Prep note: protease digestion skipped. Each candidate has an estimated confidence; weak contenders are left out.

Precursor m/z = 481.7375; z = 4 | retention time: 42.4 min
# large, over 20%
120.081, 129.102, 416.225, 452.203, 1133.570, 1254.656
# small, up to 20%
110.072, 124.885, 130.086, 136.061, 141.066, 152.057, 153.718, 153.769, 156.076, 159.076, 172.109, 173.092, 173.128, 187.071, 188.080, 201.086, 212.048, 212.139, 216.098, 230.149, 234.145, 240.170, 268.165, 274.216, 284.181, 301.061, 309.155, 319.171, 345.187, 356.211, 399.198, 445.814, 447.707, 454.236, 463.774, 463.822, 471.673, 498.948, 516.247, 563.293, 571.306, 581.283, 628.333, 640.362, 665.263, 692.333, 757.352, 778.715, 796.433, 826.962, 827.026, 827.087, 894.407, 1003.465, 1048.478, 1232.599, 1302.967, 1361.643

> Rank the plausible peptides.
TKESSSHHPGIAEFPSRG
ID confidence: confident, 98%

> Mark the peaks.
416.225	y4
120.081	F immonium
1232.599	b12
1048.478	b10
1361.643	b13
563.293	y5
110.072	H immonium
319.171	y3
894.407	b8
447.707	b8 2+
581.283	b11 2+
230.149	b2
268.165	int PGI
399.198	y4-NH3
201.086	int AE
692.333	y6
757.352	b7
173.092	int AE-CO
212.139	b2-H2O

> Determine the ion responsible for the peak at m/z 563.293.
The signal at m/z 563.293 corresponds to y5, namely the last 5 residues (FPSRG), charge 1+.

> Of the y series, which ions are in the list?
y3, y4, y5 and y6.

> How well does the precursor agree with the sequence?
The calculated m/z comes out at 481.7381, for an error of -1.3 ppm.